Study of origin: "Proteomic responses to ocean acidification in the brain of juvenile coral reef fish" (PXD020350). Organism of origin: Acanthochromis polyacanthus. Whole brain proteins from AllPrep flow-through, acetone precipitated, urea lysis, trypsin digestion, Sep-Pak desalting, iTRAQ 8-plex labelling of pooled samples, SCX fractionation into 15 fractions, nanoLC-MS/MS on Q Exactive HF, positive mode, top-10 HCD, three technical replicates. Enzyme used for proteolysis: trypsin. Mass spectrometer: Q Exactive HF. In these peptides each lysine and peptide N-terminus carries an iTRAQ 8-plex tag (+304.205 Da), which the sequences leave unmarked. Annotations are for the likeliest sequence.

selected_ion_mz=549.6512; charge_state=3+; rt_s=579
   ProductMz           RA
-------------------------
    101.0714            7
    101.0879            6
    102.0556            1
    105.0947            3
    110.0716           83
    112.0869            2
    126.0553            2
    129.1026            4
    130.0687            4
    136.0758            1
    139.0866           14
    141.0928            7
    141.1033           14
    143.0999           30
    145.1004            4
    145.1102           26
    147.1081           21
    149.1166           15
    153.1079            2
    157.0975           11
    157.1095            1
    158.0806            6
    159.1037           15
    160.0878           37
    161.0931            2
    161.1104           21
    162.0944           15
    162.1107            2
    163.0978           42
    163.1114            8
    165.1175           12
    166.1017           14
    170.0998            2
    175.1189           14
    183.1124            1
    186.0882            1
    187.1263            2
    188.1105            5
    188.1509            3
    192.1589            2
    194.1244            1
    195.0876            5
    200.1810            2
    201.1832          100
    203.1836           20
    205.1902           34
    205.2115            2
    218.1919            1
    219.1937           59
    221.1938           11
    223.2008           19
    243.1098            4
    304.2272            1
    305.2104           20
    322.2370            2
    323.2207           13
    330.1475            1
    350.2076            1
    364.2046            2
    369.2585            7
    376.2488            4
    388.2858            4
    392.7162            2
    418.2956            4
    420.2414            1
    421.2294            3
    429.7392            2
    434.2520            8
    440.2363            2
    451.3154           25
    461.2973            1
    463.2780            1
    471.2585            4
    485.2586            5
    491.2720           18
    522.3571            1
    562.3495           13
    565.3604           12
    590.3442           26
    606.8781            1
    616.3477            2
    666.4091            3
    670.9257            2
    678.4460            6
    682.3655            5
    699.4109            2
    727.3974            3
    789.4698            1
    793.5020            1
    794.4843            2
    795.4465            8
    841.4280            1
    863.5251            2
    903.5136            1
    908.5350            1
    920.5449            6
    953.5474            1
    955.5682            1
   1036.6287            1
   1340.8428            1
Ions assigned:
451.3154	y(1)
522.3571	y(2)
666.4091	y(4)
485.2586	y(7)++
565.3604	b(2)
678.4460	b(3)
102.0556	imm. E
305.2104	cleaved tag
Plausible peptides:
#1 FLLSESGSAK, probability 0.80
Measured neutral mass: 1645.932 Da